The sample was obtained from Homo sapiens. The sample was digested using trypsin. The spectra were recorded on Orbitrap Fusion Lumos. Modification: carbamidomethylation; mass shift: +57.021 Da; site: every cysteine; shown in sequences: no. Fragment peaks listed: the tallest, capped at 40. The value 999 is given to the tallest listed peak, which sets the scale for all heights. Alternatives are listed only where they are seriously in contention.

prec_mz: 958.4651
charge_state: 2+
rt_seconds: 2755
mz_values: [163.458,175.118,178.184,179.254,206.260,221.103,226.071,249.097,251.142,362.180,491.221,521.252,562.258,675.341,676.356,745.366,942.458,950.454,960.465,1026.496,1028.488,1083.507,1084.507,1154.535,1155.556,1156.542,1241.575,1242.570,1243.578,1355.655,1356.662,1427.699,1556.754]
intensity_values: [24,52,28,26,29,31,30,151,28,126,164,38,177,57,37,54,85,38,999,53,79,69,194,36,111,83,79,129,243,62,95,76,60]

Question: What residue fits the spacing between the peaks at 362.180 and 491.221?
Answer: The spacing comes out at 129.041. That corresponds to glutamate (E), residue mass 129.043.

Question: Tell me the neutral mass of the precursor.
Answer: Mass (neutral) 1914.916 Da, computed as (m/z − 1.00728) × 2.

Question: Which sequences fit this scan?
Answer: {"(pyro)-QHLEALSAGPGTSGSHLDR": "99%"}

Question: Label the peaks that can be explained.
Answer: 562.26 b5, 491.22 b4, 249.10 b2, 362.18 b3, 1241.58 y13, 1083.51 y11, 675.34 b6, 1026.50 y10, 175.12 y1, 1154.54 y12, 221.10 a2

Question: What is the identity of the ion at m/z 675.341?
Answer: You are looking at b6 at m/z 675.341, which corresponds to the first 6 residues (QHLEAL), charge 1+.

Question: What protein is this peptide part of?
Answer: ATP-binding cassette sub-family A member 2 (ABCA2, Q9BZC7), residues 125 to 143.

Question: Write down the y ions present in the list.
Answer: y1, y10, y11, y12 and y13.

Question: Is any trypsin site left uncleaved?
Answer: Missed sites: 0.